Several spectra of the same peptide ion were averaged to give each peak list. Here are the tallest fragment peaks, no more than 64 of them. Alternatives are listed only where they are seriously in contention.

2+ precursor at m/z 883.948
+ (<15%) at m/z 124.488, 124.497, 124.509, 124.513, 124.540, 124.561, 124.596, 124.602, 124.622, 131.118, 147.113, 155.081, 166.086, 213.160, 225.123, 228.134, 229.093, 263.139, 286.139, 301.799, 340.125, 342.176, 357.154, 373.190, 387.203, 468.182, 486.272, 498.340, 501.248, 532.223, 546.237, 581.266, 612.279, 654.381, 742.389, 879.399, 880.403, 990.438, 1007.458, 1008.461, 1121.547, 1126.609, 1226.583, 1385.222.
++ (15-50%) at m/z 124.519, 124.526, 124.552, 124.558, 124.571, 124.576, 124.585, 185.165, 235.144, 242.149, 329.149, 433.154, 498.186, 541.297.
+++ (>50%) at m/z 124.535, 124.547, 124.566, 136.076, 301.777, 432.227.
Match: LQMQQLQQNNIVYF
Confidence: 99%
Modifications: none
Molecular formula: C79H123N21O23S
Calculated monoisotopic mass: 1765.8821 Da
Matched intensity: 26%
Source protein: Peptidoglycan-associated lipoprotein (pal, P0A912)
Stretches of unproven order: L1-Q2, Q5-L6, Q7-N10, I11-V12
Peak assignments: [(136.076, "Imm-Y"), (166.086, "y1+"), (225.123, "b2-NH3+"), (242.149, "b2+"), (329.149, "y2+"), (342.176, "int(NNI)"), (357.154, "int(QNN)"), (373.190, "b3+"), (501.248, "b4+"), (541.297, "y4+"), (612.279, "b5-NH3+"), (742.389, "b6+"), (1226.583, "b10+")]

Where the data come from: Organism of origin: Escherichia coli. Fragmentation = HCD.